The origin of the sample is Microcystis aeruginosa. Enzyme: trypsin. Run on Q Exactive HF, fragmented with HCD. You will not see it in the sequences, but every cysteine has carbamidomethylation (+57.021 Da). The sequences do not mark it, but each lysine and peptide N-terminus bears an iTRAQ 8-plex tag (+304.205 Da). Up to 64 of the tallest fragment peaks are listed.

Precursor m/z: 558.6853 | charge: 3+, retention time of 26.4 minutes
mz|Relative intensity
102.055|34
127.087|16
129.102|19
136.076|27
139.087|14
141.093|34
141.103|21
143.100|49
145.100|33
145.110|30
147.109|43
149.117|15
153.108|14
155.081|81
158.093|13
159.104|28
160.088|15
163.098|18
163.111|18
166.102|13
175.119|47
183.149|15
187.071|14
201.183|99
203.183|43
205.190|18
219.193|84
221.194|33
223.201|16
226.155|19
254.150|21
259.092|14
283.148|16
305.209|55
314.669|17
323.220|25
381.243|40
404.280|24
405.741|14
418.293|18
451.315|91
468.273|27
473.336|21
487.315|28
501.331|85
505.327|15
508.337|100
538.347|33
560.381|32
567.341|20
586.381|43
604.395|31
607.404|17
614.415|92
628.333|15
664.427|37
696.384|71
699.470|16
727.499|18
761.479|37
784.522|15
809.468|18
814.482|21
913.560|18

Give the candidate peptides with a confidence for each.
#1 PVLIGEPGVGK - firm, 99%

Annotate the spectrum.
508.337,y2
614.415,b3
451.315,y1
501.331,b2
305.209,whole tag
381.243,y5++
664.427,y4
761.479,y5
102.055,immonium E
254.150,int(PGV)
473.336,a2
727.499,b4
913.560,b6
607.404,y3
784.522,b5

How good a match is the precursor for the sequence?
The m/z calculates to 558.6852, so the error is +0.2 ppm.